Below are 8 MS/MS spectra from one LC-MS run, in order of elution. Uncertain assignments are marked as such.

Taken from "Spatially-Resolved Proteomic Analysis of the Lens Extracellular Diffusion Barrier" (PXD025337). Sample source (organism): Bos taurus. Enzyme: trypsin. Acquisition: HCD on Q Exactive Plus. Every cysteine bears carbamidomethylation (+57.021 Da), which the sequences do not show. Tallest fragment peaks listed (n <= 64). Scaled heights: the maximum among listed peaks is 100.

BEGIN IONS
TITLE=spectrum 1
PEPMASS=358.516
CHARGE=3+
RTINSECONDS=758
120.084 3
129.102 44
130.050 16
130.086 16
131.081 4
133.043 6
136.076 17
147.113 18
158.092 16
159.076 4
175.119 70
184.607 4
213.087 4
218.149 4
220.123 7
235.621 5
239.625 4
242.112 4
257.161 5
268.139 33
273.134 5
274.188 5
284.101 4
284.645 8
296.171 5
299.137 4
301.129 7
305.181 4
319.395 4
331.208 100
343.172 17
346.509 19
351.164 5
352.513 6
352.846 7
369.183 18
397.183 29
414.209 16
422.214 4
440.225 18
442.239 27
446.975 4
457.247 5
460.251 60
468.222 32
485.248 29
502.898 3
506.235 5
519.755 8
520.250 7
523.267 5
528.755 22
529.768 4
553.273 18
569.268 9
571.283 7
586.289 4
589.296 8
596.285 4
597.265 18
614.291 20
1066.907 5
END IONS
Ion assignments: 158.092 (y1-17); 175.119 (y1); 257.161 (y2-17); 268.139 (b2-17); 274.188 (y2); 299.137 (b5-17^2); 331.208 (y3); 352.513 (p-18^3); 352.846 (p-18^3 iso1); 397.183 (b3-17); 414.209 (b3); 442.239 (y4-18); 460.251 (y4); 468.222 (b4-17); 485.248 (b4); 571.283 (y5-18); 589.296 (y5); 596.285 (b5-18); 597.265 (b5-17); 614.291 (b5)
Proposed sequence: QREAEEGVR
Reliability: probable
Modifications: none; Elemental formula: C42H72N16O17; Calculated mass: 1072.5261 Da; Matched intensity: 57%; Bond coverage: 6 of 8; Source protein: Plectin (PLEC, A0A3Q1MRS3); Species: Bos taurus; Order taken from the database: Q1-E3

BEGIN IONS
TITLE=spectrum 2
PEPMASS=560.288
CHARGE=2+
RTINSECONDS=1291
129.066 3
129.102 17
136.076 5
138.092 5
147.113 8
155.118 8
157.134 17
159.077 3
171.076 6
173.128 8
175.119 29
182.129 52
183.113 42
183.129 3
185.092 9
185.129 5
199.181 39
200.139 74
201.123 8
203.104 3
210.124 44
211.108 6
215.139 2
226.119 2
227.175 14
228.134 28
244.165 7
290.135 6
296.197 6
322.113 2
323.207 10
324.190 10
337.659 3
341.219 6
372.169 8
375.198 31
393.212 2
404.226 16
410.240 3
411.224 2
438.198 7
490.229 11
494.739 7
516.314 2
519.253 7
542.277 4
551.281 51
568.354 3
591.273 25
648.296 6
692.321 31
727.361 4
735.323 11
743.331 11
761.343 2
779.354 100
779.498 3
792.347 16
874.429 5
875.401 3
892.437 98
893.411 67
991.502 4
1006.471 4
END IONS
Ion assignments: 173.128 (IS-28 internal); 175.119 (y1); 183.113 (IS-18 internal); 185.092 (TT-18 internal); 200.139 (a2); 201.123 (IS internal); 203.104 (TT internal); 210.124 (b2-18); 211.108 (b2-17); 228.134 (b2); 290.135 (STT internal); 323.207 (b3-18); 324.190 (b3-17); 337.659 (y6-18^2); 341.219 (b3); 375.198 (y3); 410.240 (b4-18); 411.224 (b4-17); 490.229 (y4); 551.281 (p-18^2); 591.273 (y5); 692.321 (y6); 727.361 (b7-18); 761.343 (y7-18); 779.354 (y7); 874.429 (y8-18); 892.437 (y8); 991.502 (y9)
Proposed sequence: QVISTTDAER
Reliability: confident
Modifications: none; Elemental formula: C45H78N14O19; Calculated mass: 1118.5568 Da; Matched intensity: 63%; Bond coverage: 8 of 9; Source protein: Phosphoacetylglucosamine mutase (PGM3, A0A3Q1LUV2); Species: Bos taurus; Order taken from the database: A8-E9

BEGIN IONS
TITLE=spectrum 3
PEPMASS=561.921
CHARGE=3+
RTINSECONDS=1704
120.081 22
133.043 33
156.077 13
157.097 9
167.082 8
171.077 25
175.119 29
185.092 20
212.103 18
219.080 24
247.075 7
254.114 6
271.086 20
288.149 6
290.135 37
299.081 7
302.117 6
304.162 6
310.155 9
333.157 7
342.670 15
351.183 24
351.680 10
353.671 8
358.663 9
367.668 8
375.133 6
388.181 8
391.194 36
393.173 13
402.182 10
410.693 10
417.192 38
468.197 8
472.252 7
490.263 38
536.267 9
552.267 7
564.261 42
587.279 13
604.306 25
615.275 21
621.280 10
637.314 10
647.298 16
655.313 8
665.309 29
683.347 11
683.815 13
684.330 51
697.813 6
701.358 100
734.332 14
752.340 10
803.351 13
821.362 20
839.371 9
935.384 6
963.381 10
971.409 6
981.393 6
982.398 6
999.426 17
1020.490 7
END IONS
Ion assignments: no ion series assigned
Proposed sequence: not identified

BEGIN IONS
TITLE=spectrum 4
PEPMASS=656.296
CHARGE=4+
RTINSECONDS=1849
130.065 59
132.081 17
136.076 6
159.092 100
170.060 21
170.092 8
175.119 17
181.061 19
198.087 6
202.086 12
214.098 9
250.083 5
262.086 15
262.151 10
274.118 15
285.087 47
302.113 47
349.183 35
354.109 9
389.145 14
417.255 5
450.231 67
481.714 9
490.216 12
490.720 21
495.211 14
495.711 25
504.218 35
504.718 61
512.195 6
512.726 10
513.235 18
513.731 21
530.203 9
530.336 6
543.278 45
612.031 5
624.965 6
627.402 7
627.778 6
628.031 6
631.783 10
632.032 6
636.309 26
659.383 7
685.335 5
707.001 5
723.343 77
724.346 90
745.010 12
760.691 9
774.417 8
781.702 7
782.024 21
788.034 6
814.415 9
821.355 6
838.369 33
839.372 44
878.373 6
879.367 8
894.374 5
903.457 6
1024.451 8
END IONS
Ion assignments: no ion series assigned
Proposed sequence: not identified

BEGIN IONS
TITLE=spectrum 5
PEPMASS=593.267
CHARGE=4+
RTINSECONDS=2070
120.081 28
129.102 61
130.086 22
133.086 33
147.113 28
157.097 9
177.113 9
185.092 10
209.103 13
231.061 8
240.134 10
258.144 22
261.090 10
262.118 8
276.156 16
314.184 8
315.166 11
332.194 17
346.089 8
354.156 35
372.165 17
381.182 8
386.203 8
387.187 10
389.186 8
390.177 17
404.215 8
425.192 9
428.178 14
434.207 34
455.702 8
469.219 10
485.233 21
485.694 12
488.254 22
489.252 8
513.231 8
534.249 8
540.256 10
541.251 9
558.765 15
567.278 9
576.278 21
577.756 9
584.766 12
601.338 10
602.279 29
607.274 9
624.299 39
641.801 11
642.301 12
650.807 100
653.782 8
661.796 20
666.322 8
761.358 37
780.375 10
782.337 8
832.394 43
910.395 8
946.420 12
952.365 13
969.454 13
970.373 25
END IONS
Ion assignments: no ion series assigned
Proposed sequence: no peptide assigned

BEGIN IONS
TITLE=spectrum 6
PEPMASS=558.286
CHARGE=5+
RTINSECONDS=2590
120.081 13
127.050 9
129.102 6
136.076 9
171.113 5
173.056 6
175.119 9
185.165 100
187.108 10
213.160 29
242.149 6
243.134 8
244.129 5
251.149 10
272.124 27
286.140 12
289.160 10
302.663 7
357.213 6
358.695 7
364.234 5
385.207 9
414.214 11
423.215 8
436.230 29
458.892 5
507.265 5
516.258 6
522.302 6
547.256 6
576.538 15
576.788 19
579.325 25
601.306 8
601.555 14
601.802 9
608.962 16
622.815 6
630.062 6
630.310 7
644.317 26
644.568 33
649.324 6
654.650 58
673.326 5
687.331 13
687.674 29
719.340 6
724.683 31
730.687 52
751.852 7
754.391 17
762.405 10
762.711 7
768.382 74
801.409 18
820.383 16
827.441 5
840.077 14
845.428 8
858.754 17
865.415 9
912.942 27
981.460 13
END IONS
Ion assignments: no ion series assigned
Proposed sequence: unidentified

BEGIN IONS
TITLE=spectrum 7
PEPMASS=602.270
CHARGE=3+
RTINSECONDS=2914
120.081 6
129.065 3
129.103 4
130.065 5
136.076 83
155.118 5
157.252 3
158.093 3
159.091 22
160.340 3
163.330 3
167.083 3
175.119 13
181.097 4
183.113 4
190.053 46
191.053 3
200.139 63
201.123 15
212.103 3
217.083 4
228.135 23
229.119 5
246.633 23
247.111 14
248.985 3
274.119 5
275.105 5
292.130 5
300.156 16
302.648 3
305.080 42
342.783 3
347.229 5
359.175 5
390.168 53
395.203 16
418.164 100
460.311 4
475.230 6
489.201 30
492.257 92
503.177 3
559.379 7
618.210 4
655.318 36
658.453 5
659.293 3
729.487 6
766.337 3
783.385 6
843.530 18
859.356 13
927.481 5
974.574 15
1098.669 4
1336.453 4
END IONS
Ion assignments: no ion series assigned
Proposed sequence: no peptide assigned

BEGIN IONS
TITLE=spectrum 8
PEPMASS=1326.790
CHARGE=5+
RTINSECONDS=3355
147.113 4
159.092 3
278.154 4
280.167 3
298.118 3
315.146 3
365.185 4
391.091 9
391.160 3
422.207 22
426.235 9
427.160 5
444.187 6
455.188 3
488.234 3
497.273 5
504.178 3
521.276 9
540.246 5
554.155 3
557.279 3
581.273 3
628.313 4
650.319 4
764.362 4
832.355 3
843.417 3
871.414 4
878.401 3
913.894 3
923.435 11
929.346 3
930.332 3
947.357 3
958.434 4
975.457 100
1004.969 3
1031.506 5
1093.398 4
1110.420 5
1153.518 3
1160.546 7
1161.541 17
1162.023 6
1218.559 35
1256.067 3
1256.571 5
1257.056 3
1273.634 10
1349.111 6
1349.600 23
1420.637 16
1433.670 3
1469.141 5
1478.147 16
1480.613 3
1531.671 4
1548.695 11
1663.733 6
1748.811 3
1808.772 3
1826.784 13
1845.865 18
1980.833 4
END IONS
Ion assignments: no ion series assigned
Proposed sequence: unassigned